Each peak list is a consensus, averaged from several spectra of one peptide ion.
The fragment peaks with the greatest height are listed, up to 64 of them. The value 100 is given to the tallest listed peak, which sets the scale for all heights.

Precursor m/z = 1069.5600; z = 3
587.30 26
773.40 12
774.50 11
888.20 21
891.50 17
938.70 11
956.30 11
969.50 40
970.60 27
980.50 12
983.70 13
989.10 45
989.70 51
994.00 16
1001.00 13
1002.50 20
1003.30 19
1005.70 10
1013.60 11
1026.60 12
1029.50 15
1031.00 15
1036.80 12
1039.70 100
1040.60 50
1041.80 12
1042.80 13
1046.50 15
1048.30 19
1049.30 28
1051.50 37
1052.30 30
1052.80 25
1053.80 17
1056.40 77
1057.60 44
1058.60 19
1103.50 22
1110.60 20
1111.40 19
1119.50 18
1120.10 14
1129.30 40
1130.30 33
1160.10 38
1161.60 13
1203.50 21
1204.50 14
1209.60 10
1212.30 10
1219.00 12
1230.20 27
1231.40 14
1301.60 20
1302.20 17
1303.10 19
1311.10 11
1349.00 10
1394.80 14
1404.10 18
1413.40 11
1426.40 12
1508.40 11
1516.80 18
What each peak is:
y4	587.30
y6	773.40
b9 or b17++	888.20
y8	969.50
y8 iso1	970.60
y17++	989.10
b19++	1002.50
y18++	1039.70
y9	1056.40
y9 iso1	1057.60
y19++	1103.50
b21++	1119.50
b11	1129.30
b11 iso1	1130.30
y20++	1160.10
y10	1203.50
y10 iso1	1204.50
y21++	1209.60
b25-H2O++	1301.60
b14	1426.40
b28++	1516.80
Peptide matches:
#1 TATDIASEVLQTPVTM(+15.99)TDLFSPVSVWLLR, 90%
Chemical formula: C144H232N34O46S; Calculated mass: 3205.6581 Da; Intensity explained: 47%; Organism: Rattus norvegicus; Order not shown by the fragments: T1-E8, P13-V14, T15-L19, P22-V23, S24-V25, W26-L28

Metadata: Origin (species): Rattus norvegicus. Peptides were fragmented with CID. Fragment masses are of low resolution, good to about 0.5 m/z.